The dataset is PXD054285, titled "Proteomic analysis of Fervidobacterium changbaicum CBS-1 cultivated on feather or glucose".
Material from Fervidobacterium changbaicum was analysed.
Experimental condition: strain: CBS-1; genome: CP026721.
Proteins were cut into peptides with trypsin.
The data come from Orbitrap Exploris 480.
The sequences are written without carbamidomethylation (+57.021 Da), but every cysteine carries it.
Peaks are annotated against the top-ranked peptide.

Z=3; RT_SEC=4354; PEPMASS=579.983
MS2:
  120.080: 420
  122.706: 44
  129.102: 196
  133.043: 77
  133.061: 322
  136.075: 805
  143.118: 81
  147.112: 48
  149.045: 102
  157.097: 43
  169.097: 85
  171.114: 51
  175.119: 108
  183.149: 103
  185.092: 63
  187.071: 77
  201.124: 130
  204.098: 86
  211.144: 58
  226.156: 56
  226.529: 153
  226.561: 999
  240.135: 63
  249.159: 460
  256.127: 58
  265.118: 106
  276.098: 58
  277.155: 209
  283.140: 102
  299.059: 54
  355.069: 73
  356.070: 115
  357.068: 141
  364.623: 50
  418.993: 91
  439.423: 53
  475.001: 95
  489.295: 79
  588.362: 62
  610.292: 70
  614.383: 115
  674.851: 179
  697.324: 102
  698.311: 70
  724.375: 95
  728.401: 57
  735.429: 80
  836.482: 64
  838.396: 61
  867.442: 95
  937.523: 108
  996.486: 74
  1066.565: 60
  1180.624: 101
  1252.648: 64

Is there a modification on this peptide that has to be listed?
Modifications to report: none.

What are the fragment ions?
y(1) +K 147.112, y(3) +WR 489.295, y(4) +V 588.362, y(5) +F 735.429, y(6) +T 836.482, y(7) +T 937.523, y(8) +E 1066.565, y(9) +N 1180.624, y(11)^2 +PA 674.851, b(2) +LY 277.155, y(1)-H2O 129.102, a(2) 249.159, internal PAN 283.140, immonium F 120.080, immonium Y 136.075

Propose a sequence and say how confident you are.
LYLPANETTFVWRK
Confidence: confident, 99%